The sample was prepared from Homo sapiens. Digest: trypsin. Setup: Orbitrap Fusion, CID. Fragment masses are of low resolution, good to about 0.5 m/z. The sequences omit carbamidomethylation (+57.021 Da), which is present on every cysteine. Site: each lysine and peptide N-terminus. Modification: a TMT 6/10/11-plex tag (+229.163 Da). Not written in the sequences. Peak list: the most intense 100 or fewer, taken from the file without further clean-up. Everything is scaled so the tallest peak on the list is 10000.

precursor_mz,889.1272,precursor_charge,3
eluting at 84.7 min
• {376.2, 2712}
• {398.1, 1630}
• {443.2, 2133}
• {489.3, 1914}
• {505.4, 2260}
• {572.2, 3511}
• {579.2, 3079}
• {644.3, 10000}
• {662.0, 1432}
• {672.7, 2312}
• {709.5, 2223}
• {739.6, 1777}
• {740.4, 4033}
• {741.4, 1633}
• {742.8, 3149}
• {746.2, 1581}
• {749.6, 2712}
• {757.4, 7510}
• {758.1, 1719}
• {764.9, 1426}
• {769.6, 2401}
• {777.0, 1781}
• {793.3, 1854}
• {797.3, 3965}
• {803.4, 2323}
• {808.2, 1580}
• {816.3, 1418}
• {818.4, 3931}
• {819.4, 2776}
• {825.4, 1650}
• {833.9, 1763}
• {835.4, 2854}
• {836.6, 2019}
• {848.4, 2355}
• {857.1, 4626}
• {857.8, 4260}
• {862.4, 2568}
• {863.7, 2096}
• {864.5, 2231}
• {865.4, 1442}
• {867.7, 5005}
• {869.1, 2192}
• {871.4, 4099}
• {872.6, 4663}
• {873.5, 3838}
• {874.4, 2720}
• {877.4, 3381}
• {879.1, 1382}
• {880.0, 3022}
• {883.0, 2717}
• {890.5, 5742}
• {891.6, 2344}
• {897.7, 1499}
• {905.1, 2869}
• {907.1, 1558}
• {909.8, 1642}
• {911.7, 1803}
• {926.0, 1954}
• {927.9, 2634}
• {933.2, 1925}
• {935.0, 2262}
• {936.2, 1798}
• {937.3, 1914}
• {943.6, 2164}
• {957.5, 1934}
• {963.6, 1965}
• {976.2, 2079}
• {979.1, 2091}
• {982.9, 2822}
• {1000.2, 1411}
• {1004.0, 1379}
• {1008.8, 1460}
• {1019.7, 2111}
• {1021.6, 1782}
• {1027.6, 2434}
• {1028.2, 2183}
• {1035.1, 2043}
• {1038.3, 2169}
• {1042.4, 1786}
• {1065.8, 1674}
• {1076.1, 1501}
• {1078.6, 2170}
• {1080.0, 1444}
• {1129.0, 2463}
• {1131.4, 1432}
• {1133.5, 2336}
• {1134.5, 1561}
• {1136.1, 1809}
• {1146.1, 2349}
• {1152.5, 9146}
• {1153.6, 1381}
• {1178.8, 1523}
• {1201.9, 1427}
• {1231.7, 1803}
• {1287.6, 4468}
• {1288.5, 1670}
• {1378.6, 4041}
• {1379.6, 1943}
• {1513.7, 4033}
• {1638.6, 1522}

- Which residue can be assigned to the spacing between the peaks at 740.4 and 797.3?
  Taking the difference yields 56.9, in agreement with glycine (G), residue mass 57.0.

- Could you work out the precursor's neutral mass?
  Evaluating 3 × (m/z − 1.00728) gives 2664.360 Da.

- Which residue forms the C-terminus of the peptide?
  That is arginine (R).

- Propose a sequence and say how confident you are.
  GGVEPAGPGGGSPEPYHPTLGIYAR
Confidence: 99%
Other candidates: -

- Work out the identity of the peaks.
  b3 443.2, b4 572.2, y5 579.2, y11²⁺ 644.3, b6 740.4, b6 13C 741.4, y13²⁺ 757.4, y7 793.3, b7 797.3, y16²⁺ 857.8, b18-H2O²⁺ 927.9, y18²⁺ 935.0, y19²⁺ 963.6, y9 1027.6, b20-H2O²⁺ 1035.1, b22²⁺ 1129.0, b12 1152.5, b12 13C 1153.6, y11 1287.6, y11 13C 1288.5, b14 1378.6, b14 13C 1379.6, y13 1513.7, b16 1638.6